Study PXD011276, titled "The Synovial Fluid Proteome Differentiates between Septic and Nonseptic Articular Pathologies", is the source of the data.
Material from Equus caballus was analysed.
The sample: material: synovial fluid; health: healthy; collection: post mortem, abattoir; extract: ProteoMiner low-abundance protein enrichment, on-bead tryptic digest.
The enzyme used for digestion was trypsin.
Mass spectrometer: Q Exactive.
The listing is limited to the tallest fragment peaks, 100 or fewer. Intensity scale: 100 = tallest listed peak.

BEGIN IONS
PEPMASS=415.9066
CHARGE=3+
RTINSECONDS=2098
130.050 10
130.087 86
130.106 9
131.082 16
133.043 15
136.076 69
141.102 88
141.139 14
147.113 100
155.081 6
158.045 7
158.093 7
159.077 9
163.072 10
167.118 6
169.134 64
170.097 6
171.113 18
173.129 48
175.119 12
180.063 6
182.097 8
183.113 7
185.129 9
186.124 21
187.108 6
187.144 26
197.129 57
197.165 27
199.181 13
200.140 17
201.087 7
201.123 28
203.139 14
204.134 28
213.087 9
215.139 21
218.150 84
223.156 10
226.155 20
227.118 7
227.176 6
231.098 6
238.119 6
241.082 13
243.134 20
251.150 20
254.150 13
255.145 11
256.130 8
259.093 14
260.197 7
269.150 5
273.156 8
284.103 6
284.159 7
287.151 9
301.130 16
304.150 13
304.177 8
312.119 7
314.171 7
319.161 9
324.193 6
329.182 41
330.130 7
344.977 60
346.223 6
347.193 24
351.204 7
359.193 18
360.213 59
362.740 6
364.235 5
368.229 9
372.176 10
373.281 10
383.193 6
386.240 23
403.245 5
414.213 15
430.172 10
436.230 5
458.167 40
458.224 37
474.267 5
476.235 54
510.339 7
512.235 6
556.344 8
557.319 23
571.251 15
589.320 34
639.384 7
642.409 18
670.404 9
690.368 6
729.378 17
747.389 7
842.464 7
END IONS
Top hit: [+57.0215]-KSLLGTLEEAK
Reliability: medium, 80%
Other candidates: K[+57.0215]SLLGTLEEAK - very low, 5%
The fragments leave the site open.
Protein: Clusterin (CLU, Q29482)
Protein's organism: Equus caballus
Annotated peaks under the best match: 147.113 = y1 | 130.087 = y1-NH3 | 218.150 = y2 | 476.235 = y4 | 329.182 = y3-H2O | 458.224 = y4-H2O | 589.320 = y5 | 201.123 = y2-NH3 | 347.193 = y3 | 386.240 = b3 | 186.124 = b1 | 200.140 = y2-H2O | 729.378 = y7-H2O | 255.145 = b2-H2O | 372.176 = internal LEE | 368.229 = b3-H2O | 256.130 = b2-NH3 | 556.344 = b5 | 273.156 = b2 | 639.384 = b6-H2O | 842.464 = y8-H2O | 747.389 = y7 | 330.130 = internal EEA | 312.119 = internal EEA-H2O | 690.368 = y6